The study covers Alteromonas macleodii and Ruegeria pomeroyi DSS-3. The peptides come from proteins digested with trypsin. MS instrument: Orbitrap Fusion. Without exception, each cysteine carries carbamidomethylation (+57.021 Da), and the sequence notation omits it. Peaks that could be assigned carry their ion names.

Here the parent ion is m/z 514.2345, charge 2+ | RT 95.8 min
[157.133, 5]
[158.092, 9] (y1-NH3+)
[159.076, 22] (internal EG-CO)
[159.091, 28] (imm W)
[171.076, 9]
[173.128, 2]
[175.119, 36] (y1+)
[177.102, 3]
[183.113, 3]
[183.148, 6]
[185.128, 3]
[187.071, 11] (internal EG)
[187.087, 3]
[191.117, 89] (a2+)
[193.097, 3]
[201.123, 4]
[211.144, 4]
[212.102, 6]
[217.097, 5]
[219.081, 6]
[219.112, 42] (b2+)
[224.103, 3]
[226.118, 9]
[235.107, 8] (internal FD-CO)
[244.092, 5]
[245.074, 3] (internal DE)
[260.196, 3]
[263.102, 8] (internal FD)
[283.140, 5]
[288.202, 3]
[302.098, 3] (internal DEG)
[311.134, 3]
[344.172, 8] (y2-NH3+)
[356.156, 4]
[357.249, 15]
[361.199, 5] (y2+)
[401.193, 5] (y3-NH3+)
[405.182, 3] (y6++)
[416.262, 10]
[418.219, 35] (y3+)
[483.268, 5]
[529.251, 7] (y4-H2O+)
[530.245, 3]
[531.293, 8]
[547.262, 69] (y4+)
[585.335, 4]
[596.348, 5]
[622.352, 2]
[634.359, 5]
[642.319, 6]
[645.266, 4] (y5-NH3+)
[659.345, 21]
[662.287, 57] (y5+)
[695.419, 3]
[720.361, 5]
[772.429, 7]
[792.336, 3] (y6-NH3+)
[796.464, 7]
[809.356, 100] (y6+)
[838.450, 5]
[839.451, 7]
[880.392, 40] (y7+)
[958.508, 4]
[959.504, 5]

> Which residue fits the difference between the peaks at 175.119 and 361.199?
The peaks are 186.080 apart, matching tryptophan (W) with residue mass 186.079.

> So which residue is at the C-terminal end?
Arginine (R).

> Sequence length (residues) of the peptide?
8 amino acid residues.

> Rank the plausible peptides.
FAFDEGWR - 0.99

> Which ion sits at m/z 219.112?
m/z 219.112 = b2+; the first 2 residues (FA), charge 1+.